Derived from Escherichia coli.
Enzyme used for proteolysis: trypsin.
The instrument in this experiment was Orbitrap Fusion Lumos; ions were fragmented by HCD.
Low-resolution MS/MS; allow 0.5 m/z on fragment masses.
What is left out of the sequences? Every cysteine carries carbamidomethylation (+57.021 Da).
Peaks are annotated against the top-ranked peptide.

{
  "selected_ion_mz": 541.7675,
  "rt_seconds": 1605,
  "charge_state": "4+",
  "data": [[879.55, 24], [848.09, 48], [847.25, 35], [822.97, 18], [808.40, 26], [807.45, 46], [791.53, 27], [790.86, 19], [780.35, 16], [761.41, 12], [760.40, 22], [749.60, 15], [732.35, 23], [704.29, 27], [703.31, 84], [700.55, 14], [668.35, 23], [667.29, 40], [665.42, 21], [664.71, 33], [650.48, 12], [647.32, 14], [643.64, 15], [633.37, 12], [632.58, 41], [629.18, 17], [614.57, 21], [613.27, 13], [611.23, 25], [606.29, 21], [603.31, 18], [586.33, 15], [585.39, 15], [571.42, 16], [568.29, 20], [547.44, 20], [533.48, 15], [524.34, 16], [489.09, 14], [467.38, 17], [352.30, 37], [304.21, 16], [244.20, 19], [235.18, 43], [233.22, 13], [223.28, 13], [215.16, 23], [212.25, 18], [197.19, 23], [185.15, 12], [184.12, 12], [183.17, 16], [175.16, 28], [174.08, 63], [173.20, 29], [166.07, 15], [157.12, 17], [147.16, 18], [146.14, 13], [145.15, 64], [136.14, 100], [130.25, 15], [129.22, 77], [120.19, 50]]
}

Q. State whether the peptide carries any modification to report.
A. Yes - oxidation on M6.

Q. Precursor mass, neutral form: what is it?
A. With 1.00728 as the proton mass, (m/z − 1.00728) × 4 = 2163.041 Da.

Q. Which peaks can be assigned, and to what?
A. 304.21 = y2 +ER, 467.38 = y3 +Y, 568.29 = y4 +T, 650.48 = y10++, 749.60 = y12++ +VV, 822.97 = y13++ +M[Oxidation], 879.55 = y14++ +I, 632.58 = y15+++ +H, 173.20 = b2 +TA, 667.29 = b6, 157.12 = y1-H2O, 145.15 = a2, 136.14 = immonium Y

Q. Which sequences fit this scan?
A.
1. TAPHIM[Oxidation]VVERDYPATYER | very strong

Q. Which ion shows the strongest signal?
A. m/z 136.14 is assigned as immonium Y, that is, the immonium ion of tyrosine.

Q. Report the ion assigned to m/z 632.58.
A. mz=632.58; ion=y15+++; description=the last 15 residues (HIMVVERDYPATYER), charge 3+

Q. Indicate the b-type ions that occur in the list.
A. b2 and b6.